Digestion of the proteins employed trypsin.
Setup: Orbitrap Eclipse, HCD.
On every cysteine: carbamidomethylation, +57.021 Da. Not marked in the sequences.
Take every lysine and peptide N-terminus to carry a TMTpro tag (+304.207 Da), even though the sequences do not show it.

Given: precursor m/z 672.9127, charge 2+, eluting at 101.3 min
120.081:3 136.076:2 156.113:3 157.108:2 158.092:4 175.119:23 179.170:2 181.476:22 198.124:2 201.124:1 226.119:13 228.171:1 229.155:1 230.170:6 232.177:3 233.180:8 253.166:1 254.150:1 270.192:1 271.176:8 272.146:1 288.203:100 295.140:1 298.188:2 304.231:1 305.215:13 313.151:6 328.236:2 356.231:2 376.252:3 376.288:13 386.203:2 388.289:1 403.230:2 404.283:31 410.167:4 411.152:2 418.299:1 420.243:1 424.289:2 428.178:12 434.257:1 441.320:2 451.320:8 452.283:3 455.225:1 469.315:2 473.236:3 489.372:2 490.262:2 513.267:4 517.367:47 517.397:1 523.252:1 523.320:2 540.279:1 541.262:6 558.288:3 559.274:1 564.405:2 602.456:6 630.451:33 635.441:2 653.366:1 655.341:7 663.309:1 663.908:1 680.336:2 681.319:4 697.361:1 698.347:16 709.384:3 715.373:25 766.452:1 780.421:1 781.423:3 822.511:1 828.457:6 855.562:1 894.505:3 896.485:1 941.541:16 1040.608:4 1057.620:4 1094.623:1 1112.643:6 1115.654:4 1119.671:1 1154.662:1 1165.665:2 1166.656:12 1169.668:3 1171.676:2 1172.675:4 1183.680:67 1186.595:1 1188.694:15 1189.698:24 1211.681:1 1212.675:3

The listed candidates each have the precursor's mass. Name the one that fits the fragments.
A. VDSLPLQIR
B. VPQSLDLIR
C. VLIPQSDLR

Best fit: C
Compare the matched b and y ions: 5 for A, 5 for B and 12 for C.

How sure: confident, 99%
Fragment assignments: 157.108 y1-H2O | 158.092 y1-NH3 | 175.119 y1 | 198.124 int. PQ-CO | 226.119 int. PQ | 270.192 y2-H2O | 271.176 y2-NH3 | 288.203 y2 | 295.140 int. PQS-H2O | 305.215 whole tag | 313.151 int. PQS | 376.288 a1 | 386.203 y3-NH3 | 403.230 y3 | 404.283 b1 | 428.178 int. PQSD | 473.236 y4-NH3 | 489.372 a2 | 490.262 y4 | 517.367 b2 | 541.262 int. PQSDL | 602.456 a3 | 630.451 b3 | 663.908 prec-H2O++ | 697.361 y6-H2O | 698.347 y6-NH3 | 715.373 y6 | 828.457 y7 | 855.562 b5 | 941.541 y8 | 1057.620 b7